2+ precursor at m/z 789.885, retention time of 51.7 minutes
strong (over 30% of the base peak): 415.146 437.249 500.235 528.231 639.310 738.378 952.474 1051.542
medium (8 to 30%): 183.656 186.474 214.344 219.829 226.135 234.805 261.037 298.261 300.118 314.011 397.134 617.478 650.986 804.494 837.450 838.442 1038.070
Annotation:
437.249: y3 +YVR
639.310: y5 +SD
738.378: y6 +V
837.450: y7 +V
952.474: y8 +D
1051.542: y9 +V
300.118: b3 +(pyro)-QST
415.146: b4 +D
528.231: b5 +I
397.134: b4-H2O
500.235: a5
Possible peptides:
* (pyro)-QSTDIVDVVSDYVR	almost certain, 99%
Modified residues: cyclisation to pyroglutamate on the N-terminus; Protein match: DNA primase (dnaG, Q8KC38); Position in protein: 7-20

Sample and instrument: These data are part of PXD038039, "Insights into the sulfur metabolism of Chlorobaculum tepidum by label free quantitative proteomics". The sample analysed here came from Chlorobaculum tepidum TLS. Sample conditions: material: extracellular sulfur globules; time: 40 hours post incubation. The proteins underwent trypsin digestion. Fragment ions were generated by HCD.